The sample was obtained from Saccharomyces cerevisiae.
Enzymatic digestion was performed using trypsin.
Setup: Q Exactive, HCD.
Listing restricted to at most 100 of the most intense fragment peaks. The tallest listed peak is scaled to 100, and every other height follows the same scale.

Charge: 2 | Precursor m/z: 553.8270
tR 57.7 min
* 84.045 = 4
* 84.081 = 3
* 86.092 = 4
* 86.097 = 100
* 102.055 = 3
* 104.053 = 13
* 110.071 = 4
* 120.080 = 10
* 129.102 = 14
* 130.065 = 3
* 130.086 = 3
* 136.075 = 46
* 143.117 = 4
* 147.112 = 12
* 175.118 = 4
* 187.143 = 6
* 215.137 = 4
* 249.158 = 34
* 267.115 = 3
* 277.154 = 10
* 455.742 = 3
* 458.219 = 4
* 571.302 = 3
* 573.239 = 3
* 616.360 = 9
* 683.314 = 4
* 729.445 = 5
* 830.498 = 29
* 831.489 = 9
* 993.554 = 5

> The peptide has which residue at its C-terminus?
Lysine, i.e. K.

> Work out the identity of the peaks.
147.112 y1, 616.360 y5, 729.445 y6, 830.498 y7, 993.554 y8, 277.154 b2, 129.102 y1-H2O, 130.086 y1-NH3, 249.158 a2, 187.143 int. TI-CO, 215.137 int. TI, 458.219 int. TIEN, 84.045 immonium E-H2O, 84.081 immonium K-NH3, 86.097 immonium L/I, 102.055 immonium E, 136.075 immonium Y

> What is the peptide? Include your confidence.
1) IYTIENILK - 99%